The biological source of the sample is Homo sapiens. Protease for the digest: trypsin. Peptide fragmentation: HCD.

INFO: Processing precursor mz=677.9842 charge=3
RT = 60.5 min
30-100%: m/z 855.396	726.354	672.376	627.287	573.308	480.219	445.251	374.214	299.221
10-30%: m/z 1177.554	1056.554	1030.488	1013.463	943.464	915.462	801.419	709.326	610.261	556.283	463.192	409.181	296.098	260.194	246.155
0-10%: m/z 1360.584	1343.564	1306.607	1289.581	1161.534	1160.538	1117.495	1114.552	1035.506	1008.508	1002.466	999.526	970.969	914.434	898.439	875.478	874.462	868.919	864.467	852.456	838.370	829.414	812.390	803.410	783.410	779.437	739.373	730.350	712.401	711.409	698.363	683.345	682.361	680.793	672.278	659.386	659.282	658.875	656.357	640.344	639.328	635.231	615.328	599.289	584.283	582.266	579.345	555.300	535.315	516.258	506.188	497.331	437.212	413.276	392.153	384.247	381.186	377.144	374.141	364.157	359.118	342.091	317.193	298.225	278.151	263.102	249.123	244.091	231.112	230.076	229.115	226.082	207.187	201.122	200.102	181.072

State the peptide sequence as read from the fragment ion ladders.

The precursor m/z of 677.9842 at charge 3+ translates to a neutral mass of 2030.931 Da.

Stepping through the y ions from the C-terminus, beginning from water plus a proton (19.018):
y2 246.155: +227.137 = possibly A + R, or L/I + N, or Q + V
y3 317.193: +71.038 = A
y4 374.214: +57.021 = G
y5 445.251: +71.037 = A
y6 573.308: +128.057 = Q
y7 672.376: +99.068 = V
y8 801.419: +129.043 = E
y9 915.462: +114.043 = N
y10 1030.488: +115.026 = D
y11 1177.554: +147.066 = F
y12 1306.607: +129.053 = E
Last y ion to MH+: 725.33 = residues left unassigned

The b-ion series, read from the N-terminus, with a start of 1.007 (one proton):
b1 181.072: +180.065 = H with the terminal +43.01
b2 296.098: +115.026 = D
b3 409.181: +113.083 = L/I
b4 480.219: +71.038 = A
b5 627.287: +147.068 = F
b6 726.354: +99.067 = V
b7 855.396: +129.042 = E
b8 1002.466: +147.070 = F
b9 1117.495: +115.029 = D
b11 1360.584: +243.089 = possibly D + Q, or E + N, or G + W

Combined: [Carbamyl]-HDLAFVEFDNEVQAGA(227.137 Da). These steps give only the mass of each gap. L = Leu or Ile.

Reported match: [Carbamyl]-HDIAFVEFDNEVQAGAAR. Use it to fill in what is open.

- AR: calculated 227.138, observed 227.137
The whole peptide comes to 2030.945 Da, against 2030.931 measured.

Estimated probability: 99%
Identified fragments: 181.072 (b1) | 200.102 (internal QA) | 226.082 (internal NE-18) | 230.076 (internal DN) | 244.091 (internal NE) | 246.155 (y2) | 263.102 (internal FD) | 296.098 (b2) | 317.193 (y3) | 359.118 (internal DNE) | 374.214 (y4) | 377.144 (internal FDN) | 381.186 (a3) | 409.181 (b3) | 445.251 (y5) | 480.219 (b4) | 506.188 (internal EFDN) | 556.283 (y6-17) | 573.308 (y6) | 599.289 (a5) | 627.287 (b5) | 672.278 (b11-17(2+)) | 672.376 (y7) | 680.793 (b11(2+)) | 698.363 (a6) | 726.354 (b6) | 783.410 (y8-18) | 801.419 (y8) | 812.390 (y15(2+)) | 855.396 (b7) | 898.439 (y9-17) | 915.462 (y9) | 1002.466 (b8) | 1013.463 (y10-17) | 1030.488 (y10) | 1117.495 (b9) | 1160.538 (y11-17) | 1161.534 (y11-17 M+1) | 1177.554 (y11) | 1289.581 (y12-17) | 1306.607 (y12) | 1360.584 (b11)